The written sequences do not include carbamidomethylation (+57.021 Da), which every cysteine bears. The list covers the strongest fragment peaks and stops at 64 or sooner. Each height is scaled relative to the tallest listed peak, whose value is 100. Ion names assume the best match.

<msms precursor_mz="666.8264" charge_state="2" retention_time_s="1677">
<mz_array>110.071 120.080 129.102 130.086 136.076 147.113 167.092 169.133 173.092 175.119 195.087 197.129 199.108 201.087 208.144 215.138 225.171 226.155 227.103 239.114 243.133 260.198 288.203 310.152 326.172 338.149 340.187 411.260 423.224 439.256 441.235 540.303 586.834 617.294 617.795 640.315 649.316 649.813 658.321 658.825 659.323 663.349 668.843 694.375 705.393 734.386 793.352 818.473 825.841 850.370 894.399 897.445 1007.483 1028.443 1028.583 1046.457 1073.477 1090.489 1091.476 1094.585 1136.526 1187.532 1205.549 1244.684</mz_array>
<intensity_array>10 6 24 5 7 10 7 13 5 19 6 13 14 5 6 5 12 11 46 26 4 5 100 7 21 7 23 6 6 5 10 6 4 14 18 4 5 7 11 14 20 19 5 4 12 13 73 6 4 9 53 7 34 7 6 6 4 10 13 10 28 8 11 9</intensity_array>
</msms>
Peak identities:
a2 169.133
y1 175.119
b2 197.129
b3 326.172
y2 338.149
internal-PEI 340.187
a4 411.260
b4 439.256
internal-PEIT 441.235
b5 540.303
y10++ 617.294
y10++ isotope 617.795
p-NH3++ 658.321
p-NH3++ isotope 658.825
p-NH3++ 2nd isotope 659.323
y6 793.352
y7 894.399
y8 1007.483
y9 1136.526
Possible peptides:
  VPEITPTQEM[+31.9898]R, fairly confident, 90%
Monoisotopic mass: 1331.6391 Da
Intensity explained: 43%
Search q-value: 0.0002
Precursor neutral mass: 1331.638 Da
Residues whose order the peaks leave open: P6-E9

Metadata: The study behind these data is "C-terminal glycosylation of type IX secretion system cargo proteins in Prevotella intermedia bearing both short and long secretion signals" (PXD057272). Species sampled: Prevotella intermedia ATCC 25611 = DSM 20706. Recorded for this sample: strain: ATCC 25611; medium: brain-heart infusion and tryptic soy broth with hemin, vitamin K and cysteine; time: 24 h growth. Digestion was done with trypsin. Data were collected on Orbitrap Fusion Lumos.